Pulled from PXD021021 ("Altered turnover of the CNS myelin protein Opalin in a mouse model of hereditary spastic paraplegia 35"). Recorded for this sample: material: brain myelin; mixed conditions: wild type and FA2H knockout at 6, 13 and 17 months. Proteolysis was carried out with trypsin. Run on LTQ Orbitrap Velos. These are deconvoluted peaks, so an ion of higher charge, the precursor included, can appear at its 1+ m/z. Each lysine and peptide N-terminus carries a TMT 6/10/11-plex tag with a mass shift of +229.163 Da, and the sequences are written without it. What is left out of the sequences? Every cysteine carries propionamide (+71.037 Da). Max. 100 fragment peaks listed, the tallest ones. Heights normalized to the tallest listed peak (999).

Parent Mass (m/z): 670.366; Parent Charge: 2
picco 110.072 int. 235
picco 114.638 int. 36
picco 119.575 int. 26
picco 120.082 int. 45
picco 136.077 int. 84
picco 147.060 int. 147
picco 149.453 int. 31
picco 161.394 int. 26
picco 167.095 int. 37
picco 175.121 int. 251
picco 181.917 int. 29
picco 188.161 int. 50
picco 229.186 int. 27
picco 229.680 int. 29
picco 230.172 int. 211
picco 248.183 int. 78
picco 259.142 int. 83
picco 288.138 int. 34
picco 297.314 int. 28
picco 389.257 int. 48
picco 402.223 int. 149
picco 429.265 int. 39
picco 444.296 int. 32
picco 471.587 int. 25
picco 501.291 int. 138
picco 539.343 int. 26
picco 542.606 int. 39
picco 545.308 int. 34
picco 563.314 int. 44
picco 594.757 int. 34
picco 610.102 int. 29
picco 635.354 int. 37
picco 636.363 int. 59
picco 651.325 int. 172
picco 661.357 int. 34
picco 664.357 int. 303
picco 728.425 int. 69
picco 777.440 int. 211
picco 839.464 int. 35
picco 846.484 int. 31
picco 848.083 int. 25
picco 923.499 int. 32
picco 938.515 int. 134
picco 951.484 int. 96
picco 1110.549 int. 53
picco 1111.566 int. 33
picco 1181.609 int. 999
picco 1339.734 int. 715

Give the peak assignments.
y(1) +R 175.121
y(3) +LT 389.257
y(7) 938.515
b(2) +GD 402.223
b(3) +V 501.291
b(4) +Y 664.357
b(5) +I 777.440
b(6) +C 951.484
y(2)-NH3 259.142
a(4) 636.363
a(6) 923.499
precursor 1339.734
imm. Y 136.077
tag ion 230.172

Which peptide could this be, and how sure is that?
GDVYICLTR 98%

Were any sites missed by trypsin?
None.

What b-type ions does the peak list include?
b2, b3, b4, b5 and b6.